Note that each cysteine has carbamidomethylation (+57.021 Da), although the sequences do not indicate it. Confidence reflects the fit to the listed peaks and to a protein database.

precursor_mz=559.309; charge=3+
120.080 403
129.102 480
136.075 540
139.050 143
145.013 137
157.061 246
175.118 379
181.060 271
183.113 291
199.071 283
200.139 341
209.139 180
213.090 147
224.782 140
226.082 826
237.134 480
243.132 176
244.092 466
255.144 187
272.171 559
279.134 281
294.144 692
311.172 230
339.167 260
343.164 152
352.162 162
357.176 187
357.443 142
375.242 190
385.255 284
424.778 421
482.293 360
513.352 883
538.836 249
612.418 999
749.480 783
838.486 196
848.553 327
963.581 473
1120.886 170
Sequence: ENLENIDVHVKLPR
Probability correct: 99%
Next best: none
Modified residues: none
Monoisotopic mass: 1674.9053 Da
Explained intensity: 64%
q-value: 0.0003
Assignments: 175.118: y_1; 272.171: y_2; 385.255: y_3; 513.352: y_4; 612.418: y_5; 749.480: y_6; 375.242: y_6(2+); 848.553: y_7; 424.778: y_7(2+); 963.581: y_8; 482.293: y_8(2+); 538.836: y_9(2+); 244.092: b_2; 357.176: b_3; 255.144: y_2-17; 226.082: b_2-18; 339.167: b_3-18; 209.139: internal VH-28; 237.134: internal VH; 243.132: internal LE; 343.164: internal NID; 352.162: internal DVH

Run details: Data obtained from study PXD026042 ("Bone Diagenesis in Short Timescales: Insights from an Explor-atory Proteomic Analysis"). Species of origin: Rattus rattus. Sample details: material: limb bone; extract: acid-insoluble guanidine hydrochloride extract. Protease used: trypsin. The peptides were measured on Q Exactive HF.